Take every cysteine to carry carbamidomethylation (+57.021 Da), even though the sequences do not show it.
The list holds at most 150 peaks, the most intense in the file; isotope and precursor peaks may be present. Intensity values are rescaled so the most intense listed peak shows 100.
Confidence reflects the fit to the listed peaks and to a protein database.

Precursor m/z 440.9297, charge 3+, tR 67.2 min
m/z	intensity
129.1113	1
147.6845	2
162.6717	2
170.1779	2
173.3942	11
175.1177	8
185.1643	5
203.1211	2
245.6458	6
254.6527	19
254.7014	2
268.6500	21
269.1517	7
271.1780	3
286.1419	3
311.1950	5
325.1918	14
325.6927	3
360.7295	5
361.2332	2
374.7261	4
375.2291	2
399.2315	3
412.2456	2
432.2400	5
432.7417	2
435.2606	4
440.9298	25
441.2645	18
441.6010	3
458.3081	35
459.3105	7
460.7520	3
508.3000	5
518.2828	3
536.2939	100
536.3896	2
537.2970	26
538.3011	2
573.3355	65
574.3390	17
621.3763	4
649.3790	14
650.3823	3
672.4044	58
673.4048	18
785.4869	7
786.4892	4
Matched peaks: y1+ +R 175.1177 | y4+ +GLL 458.3081 | y5+ +D 573.3355 | y6+ +V 672.4044 | y7+ +I 785.4869 | b3+ +ERL 399.2315 | b4+ +H 536.2939 | b4++ 268.6500 | b5+ +I 649.3790 | b5++ 325.1918 | b6++ +V 374.7261 | b7++ +D 432.2400 | b8++ +G 460.7520 | y2-NH3+ 271.1780 | b4-H2O+ 518.2828 | a4+ 508.3000 | precursor+++ 440.9298 | int. DGL 286.1419 | b4++ isotope 269.1517 | b5++ isotope 325.6927 | b6++ isotope 375.2291 | b7++ isotope 432.7417 | precursor+++ isotope 441.2645 | precursor+++ 2nd isotope 441.6010 | y4+ isotope 459.3105 | b4+ isotope 537.2970 | b4+ 2nd isotope 538.3011 | y5+ isotope 574.3390 | b5+ isotope 650.3823 | y6+ isotope 673.4048 | y7+ isotope 786.4892
Proposed sequence: ERLHIVDGLLR
Est. probability: 99%
Modified residues: none
Source protein: DNA topoisomerase (ATP-hydrolyzing) (gyrA, A0A0D8FTI6)
Residues: 379-389
Species: Ferrimicrobium acidiphilum
Stretches of unproven order: E1-L3

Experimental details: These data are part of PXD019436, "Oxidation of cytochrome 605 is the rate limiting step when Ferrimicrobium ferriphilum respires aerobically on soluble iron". Origin (species): Ferrimicrobium acidiphilum DSM 19497. Sample details: run type: fraction series; strain: DSM 19497; material: cells; fraction: basic reverse phase fraction 01. Proteins were cut into peptides with trypsin. Fragmentation: HCD; instrument: Orbitrap Fusion.